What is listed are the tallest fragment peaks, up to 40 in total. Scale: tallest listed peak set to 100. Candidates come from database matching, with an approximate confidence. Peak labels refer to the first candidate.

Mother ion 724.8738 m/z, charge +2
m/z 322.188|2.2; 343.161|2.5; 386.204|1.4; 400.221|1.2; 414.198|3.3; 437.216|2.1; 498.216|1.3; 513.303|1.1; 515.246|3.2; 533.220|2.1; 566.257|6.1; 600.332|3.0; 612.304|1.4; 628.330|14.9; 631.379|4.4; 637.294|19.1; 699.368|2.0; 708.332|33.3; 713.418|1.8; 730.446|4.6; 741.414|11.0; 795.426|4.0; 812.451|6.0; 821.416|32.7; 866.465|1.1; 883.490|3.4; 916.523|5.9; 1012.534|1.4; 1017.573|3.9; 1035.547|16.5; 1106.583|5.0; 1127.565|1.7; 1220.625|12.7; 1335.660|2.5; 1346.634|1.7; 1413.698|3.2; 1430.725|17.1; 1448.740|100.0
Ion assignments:
ion	m/z
y2+	322.188
y3+	437.216
y4+	566.257
y5+	637.294
y6+	708.332
y7+	821.416
y8+	1035.547
y9+	1106.583
y10+	1220.625
y11+	1335.660
b3+	343.161
b4+	414.198
b5+	628.330
b6+	741.414
b7+	812.451
b8+	883.490
b9+	1012.534
b10+	1127.565
b7-NH3+	795.426
b8-NH3+	866.465
a4+	386.204
a5+	600.332
a6+	713.418
p+	1448.740
int. NAK[+86.0368]	400.221
int. NAK[+86.0368]L	513.303
int. DNAK[+86.0368]	515.246
Likeliest peptide: IDNAK[+86.0368]LAAEDFR
Reliability: 0.90
Monoisotopic mass: 1447.7307 Da
Intensity explained: 86%
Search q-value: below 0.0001
Protein match: Keratin, type I cytoskeletal 20 (Krt20, Q9D312)
Protein positions: 152-163
Protein's organism: Mus musculus

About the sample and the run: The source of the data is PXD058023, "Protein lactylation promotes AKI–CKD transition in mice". Organism of origin: Mus musculus. The sample: material: kidney. Digestion enzyme: trypsin. Mass spectrometer: timsTOF Pro. Multiply charged fragments may be listed at their singly charged m/z, since the data were charge-deconvoluted.